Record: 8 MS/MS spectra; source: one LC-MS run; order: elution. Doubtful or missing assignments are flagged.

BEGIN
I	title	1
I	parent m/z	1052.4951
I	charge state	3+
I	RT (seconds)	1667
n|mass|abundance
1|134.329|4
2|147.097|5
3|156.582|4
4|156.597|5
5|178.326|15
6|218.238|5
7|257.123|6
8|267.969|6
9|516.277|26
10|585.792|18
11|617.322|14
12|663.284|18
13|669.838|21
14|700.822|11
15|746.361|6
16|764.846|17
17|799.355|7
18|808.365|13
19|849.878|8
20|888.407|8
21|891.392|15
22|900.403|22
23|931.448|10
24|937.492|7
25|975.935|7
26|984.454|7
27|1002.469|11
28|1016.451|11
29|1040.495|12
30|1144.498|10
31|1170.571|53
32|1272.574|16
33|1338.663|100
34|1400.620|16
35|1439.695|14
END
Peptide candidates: {"N(+0.98)GGAPHQPQQQQQQSTTPAPAANAETPASNK": 0.90}
Theoretical neutral mass: 3154.4664 Da
Explained intensity: 84%
Precursor neutral mass: 3154.463 Da
Residues the ladder does not order: N1-Q7, P8-Q9, P18-A19, P20-A21, N23-A24, P27-K31
Fragment matches: [(516.277, "y5"), (617.322, "y6"), (746.361, "y7"), (931.448, "y9"), (1002.469, "y10"), (1170.571, "y12"), (585.792, "y12^2"), (1338.663, "y14"), (669.838, "y14^2"), (1439.695, "y15"), (663.284, "b7"), (888.407, "b9"), (1016.451, "b10"), (1144.498, "b11"), (1272.574, "b12"), (1400.620, "b13"), (700.822, "b13^2"), (764.846, "b14^2"), (808.365, "b15^2"), (799.355, "b15-18^2"), (849.878, "b16-18^2"), (900.403, "b17-18^2"), (984.454, "b19-18^2"), (257.123, "int QQ")]

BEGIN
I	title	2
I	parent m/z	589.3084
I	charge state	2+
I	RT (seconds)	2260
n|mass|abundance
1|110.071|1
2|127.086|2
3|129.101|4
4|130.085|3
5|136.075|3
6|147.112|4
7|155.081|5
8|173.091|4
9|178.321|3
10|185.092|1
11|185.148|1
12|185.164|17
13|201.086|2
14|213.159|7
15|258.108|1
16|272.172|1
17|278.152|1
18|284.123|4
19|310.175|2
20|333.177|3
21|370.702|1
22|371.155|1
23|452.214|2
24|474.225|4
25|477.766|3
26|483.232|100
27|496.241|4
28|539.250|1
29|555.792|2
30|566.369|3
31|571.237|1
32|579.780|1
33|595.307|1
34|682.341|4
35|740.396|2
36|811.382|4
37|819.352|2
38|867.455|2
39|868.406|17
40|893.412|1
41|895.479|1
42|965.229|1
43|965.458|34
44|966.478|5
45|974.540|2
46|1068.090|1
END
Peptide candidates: {"LVPGESVYGEK": 0.99}
Theoretical neutral mass: 1176.6027 Da
Explained intensity: 82%
Precursor neutral mass: 1176.602 Da
Residues the ladder does not order: L1-V2, G9-E10
Fragment matches: [(147.112, "y1"), (333.177, "y3"), (496.241, "y4"), (595.307, "y5"), (682.341, "y6"), (811.382, "y7"), (868.406, "y8"), (965.458, "y9"), (483.232, "y9^2"), (213.159, "b2"), (129.101, "y1-18"), (130.085, "y1-17"), (474.225, "y9-18^2"), (185.164, "a2"), (127.086, "int PG-28"), (155.081, "int PG"), (284.123, "int PGE"), (371.155, "int PGES"), (136.075, "Y immonium")]

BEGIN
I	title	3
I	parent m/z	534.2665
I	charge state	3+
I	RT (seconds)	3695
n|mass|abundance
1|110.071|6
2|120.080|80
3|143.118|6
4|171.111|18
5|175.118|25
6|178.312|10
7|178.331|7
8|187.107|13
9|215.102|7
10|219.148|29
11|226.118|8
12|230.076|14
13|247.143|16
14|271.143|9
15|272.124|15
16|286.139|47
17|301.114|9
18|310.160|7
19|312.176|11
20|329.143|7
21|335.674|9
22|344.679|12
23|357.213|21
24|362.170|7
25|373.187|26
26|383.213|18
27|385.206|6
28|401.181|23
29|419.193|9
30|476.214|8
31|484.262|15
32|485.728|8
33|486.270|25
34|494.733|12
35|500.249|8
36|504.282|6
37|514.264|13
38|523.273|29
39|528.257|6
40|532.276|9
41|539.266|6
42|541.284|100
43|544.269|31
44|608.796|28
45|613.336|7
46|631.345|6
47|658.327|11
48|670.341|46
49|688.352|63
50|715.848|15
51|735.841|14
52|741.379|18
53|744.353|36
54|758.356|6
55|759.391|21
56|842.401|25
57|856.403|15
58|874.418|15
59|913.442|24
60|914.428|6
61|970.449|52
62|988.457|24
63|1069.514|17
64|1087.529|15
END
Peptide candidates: not identified
Precursor neutral mass: 1599.778 Da

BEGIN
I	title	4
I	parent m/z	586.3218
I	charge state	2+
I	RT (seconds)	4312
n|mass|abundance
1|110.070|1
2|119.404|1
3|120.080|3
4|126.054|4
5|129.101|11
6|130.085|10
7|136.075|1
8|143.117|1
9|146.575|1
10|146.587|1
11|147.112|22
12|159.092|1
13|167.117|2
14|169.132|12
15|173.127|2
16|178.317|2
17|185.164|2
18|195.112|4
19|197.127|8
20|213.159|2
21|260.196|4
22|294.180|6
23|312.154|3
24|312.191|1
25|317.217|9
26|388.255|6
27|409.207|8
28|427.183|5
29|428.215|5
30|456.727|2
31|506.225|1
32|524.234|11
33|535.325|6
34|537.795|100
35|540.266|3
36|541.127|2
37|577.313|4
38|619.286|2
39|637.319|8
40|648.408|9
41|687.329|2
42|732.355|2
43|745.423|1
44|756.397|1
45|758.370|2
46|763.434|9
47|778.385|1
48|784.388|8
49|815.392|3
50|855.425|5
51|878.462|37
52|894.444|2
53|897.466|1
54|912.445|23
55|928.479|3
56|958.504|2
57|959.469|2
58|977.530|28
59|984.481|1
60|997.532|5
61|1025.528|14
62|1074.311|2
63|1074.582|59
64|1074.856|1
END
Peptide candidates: {"PPVDDIFAGIK": 0.99}
Theoretical neutral mass: 1170.6285 Da
Explained intensity: 88%
Precursor neutral mass: 1170.629 Da
Residues the ladder does not order: none
Fragment matches: [(147.112, "y1"), (260.196, "y2"), (317.217, "y3"), (388.255, "y4"), (535.325, "y5"), (648.408, "y6"), (763.434, "y7"), (878.462, "y8"), (977.530, "y9"), (1074.582, "y10"), (537.795, "y10^2"), (195.112, "b2"), (294.180, "b3"), (409.207, "b4"), (524.234, "b5"), (637.319, "b6"), (784.388, "b7"), (855.425, "b8"), (912.445, "b9"), (1025.528, "b10"), (129.101, "y1-18"), (130.085, "y1-17"), (745.423, "y7-18"), (506.225, "b5-18"), (167.117, "a2"), (997.532, "a10"), (577.313, "precursor-18^2"), (169.132, "int PV-28"), (197.127, "int PV"), (312.154, "int PVD"), (427.183, "int PVDD"), (540.266, "int PVDDI"), (687.329, "int PVDDIF"), (120.080, "F immonium")]

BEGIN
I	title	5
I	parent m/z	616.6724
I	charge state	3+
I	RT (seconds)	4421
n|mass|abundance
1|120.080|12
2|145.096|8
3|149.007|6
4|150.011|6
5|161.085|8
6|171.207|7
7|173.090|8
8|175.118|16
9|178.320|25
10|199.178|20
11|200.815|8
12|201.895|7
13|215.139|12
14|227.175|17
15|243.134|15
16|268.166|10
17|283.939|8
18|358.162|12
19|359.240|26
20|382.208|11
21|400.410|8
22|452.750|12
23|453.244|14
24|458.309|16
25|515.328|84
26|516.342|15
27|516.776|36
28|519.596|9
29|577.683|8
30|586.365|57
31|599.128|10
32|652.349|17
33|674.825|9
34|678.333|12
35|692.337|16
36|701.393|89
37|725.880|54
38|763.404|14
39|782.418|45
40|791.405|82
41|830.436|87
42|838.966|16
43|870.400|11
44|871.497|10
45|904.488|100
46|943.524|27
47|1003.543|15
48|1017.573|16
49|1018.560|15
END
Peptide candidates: {"ISRDYGVLLEDAGVALR selected as M+1": 0.99}
Theoretical neutral mass: 1845.9949 Da
Explained intensity: 63%
Precursor neutral mass: 1846.995 Da (M+1 peak)
Residues the ladder does not order: I1-G6, A15-L16
Fragment matches: [(175.118, "y1"), (359.240, "y3"), (458.309, "y4"), (515.328, "y5"), (586.365, "y6"), (701.393, "y7"), (830.436, "y8"), (943.524, "y9"), (692.337, "b6"), (791.405, "b7"), (904.488, "b8"), (452.750, "b8^2"), (1017.573, "b9"), (763.404, "a7"), (199.178, "int LL-28"), (215.139, "int LE-28"), (227.175, "int LL"), (243.134, "int LE"), (358.162, "int LED")]

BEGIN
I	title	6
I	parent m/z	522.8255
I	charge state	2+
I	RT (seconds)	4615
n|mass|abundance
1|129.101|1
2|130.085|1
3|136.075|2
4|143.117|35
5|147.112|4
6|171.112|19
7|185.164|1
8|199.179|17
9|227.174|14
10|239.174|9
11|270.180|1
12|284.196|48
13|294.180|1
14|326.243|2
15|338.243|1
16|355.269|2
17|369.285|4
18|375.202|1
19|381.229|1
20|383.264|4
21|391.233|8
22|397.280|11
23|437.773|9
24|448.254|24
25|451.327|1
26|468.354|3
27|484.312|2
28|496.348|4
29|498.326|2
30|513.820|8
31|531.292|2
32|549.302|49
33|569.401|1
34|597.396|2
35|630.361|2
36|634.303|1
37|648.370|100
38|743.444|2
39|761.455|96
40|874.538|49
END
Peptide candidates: {"GLLLVTGPFK": 0.99}
Theoretical neutral mass: 1043.6379 Da
Explained intensity: 95%
Precursor neutral mass: 1043.636 Da
Residues the ladder does not order: G1-L2
Fragment matches: [(147.112, "y1"), (294.180, "y2"), (391.233, "y3"), (448.254, "y4"), (549.302, "y5"), (648.370, "y6"), (761.455, "y7"), (381.229, "y7^2"), (874.538, "y8"), (437.773, "y8^2"), (171.112, "b2"), (284.196, "b3"), (397.280, "b4"), (496.348, "b5"), (597.396, "b6"), (129.101, "y1-18"), (130.085, "y1-17"), (531.292, "y5-18"), (630.361, "y6-18"), (743.444, "y7-18"), (143.117, "a2"), (369.285, "a4"), (468.354, "a5"), (569.401, "a6"), (513.820, "precursor-18^2"), (199.179, "int LL-28"), (227.174, "int LL"), (326.243, "int LLV")]

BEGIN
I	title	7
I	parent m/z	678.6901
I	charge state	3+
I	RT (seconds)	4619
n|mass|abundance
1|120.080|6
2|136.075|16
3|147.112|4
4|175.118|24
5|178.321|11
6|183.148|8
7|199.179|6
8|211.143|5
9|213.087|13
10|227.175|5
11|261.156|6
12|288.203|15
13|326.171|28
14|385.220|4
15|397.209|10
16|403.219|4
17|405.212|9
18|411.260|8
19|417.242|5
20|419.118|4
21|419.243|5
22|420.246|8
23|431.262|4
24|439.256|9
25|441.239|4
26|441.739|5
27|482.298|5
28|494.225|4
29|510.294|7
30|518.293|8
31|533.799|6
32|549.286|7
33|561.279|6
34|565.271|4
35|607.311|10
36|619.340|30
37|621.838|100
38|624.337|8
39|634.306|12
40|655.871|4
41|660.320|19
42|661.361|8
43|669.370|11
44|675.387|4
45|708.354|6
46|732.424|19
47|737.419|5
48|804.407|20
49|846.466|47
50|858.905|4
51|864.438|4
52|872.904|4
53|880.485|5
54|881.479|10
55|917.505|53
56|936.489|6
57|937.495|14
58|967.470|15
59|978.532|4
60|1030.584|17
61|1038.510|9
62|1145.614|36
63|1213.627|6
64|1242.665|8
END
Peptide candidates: {"IINEPTAAAIAYGLGEATEK selected as M+2": 0.80}
Precursor neutral mass: 2033.048 Da (M+2 peak)
Fragment matches: [(147.112, "y1"), (634.306, "y6"), (804.407, "y8"), (967.470, "y9"), (1038.510, "y10"), (227.175, "b2"), (881.479, "b9"), (864.438, "b9-17"), (199.179, "a2"), (136.075, "Y immonium")]

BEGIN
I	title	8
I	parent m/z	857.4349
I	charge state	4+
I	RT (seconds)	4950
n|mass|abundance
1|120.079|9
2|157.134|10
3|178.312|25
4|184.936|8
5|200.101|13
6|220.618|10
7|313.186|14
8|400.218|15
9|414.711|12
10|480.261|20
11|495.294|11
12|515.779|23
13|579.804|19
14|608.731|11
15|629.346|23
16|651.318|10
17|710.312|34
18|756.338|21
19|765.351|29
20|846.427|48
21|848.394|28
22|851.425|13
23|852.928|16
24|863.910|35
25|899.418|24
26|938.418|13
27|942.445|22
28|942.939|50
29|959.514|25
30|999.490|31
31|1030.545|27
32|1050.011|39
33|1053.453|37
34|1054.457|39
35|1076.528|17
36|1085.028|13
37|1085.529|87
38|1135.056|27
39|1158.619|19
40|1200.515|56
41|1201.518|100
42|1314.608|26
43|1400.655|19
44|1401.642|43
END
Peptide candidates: {"RAITTSSEIAQVATISAN(+0.98)GDEHVGNLIAQAMEK": 0.50, "RAITTSSEIAQVATISANGDEHVGN(+0.98)LIAQAMEK": 0.15, "RAITTSSEIAQVATISANGDEHVGNLIAQ(+0.98)AMEK": 0.05}
Precursor neutral mass: 3425.710 Da
Fragment matches (first sequence): [(863.910, "y16^2"), (899.418, "y17^2"), (942.939, "y18^2"), (999.490, "y19^2"), (1050.011, "y20^2"), (1085.529, "y21^2"), (1135.056, "y22^2"), (846.427, "b8"), (959.514, "b9"), (480.261, "b9^2"), (1030.545, "b10"), (515.779, "b10^2"), (1158.619, "b11"), (579.804, "b11^2"), (629.346, "b12^2"), (1076.528, "y21-18^2"), (414.711, "b8-18^2"), (852.928, "precursor-18^4"), (200.101, "int AQ"), (313.186, "int IAQ"), (400.218, "int QVAT")]

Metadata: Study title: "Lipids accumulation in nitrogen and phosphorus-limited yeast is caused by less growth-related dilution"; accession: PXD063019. Organisms in this study: Yarrowia lipolytica and Rhodotorula toruloides. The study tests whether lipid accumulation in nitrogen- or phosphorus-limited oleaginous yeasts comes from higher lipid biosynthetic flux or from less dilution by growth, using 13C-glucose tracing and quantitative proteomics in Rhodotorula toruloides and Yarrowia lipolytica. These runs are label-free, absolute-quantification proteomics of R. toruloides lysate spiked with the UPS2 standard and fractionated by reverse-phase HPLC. Sample details: strain: IFO0880; material: cells; method: label-free data-dependent acquisition, Orbitrap Fusion Lumos. enzyme=trypsin. Fragmentation technique: HCD.